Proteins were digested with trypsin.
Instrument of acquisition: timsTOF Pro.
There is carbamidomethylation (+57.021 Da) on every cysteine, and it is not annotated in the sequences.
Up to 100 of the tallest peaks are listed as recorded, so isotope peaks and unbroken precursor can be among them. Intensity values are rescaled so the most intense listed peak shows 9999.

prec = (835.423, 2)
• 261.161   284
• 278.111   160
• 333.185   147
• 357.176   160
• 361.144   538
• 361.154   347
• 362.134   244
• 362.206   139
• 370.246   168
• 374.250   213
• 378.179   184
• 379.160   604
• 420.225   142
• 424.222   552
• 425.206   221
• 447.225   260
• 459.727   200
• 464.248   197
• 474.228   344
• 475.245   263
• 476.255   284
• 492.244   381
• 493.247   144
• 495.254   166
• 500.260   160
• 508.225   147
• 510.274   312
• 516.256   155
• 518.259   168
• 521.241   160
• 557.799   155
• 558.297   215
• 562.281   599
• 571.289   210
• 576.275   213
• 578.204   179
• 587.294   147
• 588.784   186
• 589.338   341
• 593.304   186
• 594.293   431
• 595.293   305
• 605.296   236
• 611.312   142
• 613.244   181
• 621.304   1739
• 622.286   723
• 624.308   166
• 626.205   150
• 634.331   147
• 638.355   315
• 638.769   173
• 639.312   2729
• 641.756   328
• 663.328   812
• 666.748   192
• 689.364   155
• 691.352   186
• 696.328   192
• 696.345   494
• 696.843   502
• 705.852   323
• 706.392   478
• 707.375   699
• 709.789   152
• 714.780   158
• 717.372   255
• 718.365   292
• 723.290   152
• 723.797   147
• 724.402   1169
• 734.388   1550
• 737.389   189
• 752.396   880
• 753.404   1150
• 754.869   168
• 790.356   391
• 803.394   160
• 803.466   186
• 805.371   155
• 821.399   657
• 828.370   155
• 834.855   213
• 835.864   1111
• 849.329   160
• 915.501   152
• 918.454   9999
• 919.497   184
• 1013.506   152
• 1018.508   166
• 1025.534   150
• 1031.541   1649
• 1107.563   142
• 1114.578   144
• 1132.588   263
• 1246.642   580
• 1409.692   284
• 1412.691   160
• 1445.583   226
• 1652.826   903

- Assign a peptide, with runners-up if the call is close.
  1. FIYNTLPGTTSAAGEK (0.99)

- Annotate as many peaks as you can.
  261.161 is b2 | 278.111 is YN internal | 357.176 is PGTT internal | 379.160 is YNT internal | 424.222 is b3 | 459.727 is y10²⁺ | 475.245 is y5 | 492.244 is IYNT internal | 493.247 is IYNT internal M+1 | 521.241 is b4-NH3 | 557.799 is y12-H2O²⁺ | 558.297 is y12-H2O²⁺ M+1 | 562.281 is y6 | 621.304 is b5-H2O | 622.286 is b5-NH3 | 639.312 is b5 | 663.328 is y7 | 696.345 is y14-H2O²⁺ | 696.843 is y14-NH3²⁺ | 724.402 is a6 | 734.388 is b6-H2O | 752.396 is b6 | 803.394 is y9-H2O | 821.399 is y9 | 918.454 is y10 | 1013.506 is y11-H2O | 1031.541 is y11 | 1114.578 is y12-H2O | 1132.588 is y12 | 1246.642 is y13 | 1409.692 is y14

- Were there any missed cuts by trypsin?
  Zero missed sites.